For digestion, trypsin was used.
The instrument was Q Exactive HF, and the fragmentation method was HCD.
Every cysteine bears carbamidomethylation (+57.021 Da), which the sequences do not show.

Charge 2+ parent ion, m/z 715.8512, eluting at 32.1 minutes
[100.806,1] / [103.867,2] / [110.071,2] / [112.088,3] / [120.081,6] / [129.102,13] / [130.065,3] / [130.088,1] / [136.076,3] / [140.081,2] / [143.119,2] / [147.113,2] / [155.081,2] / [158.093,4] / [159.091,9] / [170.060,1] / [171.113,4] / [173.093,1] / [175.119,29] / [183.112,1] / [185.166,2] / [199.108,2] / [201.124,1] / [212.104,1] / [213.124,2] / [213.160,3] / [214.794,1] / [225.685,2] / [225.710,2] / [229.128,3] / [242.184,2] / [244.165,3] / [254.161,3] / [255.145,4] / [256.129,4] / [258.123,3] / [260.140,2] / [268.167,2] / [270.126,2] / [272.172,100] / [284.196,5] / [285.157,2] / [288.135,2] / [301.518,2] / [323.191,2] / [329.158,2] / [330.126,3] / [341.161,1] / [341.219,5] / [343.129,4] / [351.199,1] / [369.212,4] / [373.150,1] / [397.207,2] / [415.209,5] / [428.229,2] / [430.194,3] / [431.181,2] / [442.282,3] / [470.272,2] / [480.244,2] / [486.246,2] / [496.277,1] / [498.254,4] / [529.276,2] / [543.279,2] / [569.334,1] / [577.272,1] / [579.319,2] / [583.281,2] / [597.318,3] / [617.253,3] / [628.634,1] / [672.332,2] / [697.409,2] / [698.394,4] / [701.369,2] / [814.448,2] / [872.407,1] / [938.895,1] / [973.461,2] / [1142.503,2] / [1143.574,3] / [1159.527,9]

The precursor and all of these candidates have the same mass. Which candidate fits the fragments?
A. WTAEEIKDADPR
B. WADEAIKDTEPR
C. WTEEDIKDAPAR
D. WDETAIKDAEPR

Answer: A
Matched b and y ion counts: 9 for A, 5 for B, 4 for C and 3 for D.

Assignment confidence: firm, 99%
Matched peaks: y(2) at 272.17; y(1) at 175.12; b(10) at 1159.53; imm. W at 159.09; y(1)-NH3 at 158.09; y(2)-NH3 at 255.15; imm. R-NH3 at 112.09; int KDAD at 430.19; b(5) at 617.25; y(2)-H2O at 254.16; y(10) at 1143.57; int TA-H2O at 155.08; b(2)-H2O at 270.13; int TAEE at 431.18; b(8) at 973.46; b(2) at 288.14; y(6) at 701.37; a(2) at 260.14; b(10)-NH3 at 1142.50; y(7) at 814.45; int TA at 173.09; b(3)-H2O at 341.16